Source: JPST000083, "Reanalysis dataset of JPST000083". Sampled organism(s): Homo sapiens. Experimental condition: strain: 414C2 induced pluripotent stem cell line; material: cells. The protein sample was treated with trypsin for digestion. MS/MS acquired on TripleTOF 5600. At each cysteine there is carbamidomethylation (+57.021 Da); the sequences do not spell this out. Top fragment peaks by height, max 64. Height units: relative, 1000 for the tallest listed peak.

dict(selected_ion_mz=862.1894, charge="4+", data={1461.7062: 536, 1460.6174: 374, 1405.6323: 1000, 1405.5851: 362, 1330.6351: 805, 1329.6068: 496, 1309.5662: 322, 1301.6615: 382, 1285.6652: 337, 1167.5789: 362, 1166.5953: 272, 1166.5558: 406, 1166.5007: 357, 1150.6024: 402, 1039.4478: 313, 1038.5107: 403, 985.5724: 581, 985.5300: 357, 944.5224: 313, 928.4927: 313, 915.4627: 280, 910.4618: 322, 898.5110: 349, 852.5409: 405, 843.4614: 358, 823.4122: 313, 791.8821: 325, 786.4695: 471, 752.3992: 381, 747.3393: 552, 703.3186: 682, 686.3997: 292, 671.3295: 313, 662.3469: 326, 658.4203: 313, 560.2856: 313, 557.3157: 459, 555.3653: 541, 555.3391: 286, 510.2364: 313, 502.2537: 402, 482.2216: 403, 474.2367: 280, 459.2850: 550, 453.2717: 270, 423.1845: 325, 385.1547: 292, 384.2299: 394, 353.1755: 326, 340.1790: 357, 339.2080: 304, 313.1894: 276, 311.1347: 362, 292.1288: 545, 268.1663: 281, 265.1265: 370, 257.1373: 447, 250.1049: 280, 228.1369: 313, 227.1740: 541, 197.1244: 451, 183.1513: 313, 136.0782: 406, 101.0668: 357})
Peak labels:
ion	m/z
y4	459.2850
y9	985.5300
b3 +(pyro)-QLQ	353.1755
b4 +E	482.2216
b6 +QH	747.3393
b9 +YQQ	1166.5007
b10 +Y	1329.6068
b11 +M	1460.6174
b21(2+)	1330.6351
a2	197.1244
Y immonium	136.0782
ID: (pyro)-QLQEQHYQQYMQQLYQVQLAQQQAALQK
Conf.: 90%
Modifications: cyclisation to pyroglutamate on the N-terminus | Chemical formula: C152H233N43O47S | Error: +11.6 ppm | Backbone bonds with an ion: 9 of 27 | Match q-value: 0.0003 | Protein match: Golgi resident protein GCP60 (ACBD3, Q9H3P7) | Position in protein: 279-306 | Measured neutral mass: 3444.728 Da | Residues the ladder does not order: Q1-Q3, Q5-H6, Y7-Q9, Q12-L19, A20-Q21, Q22-A24, A25-K28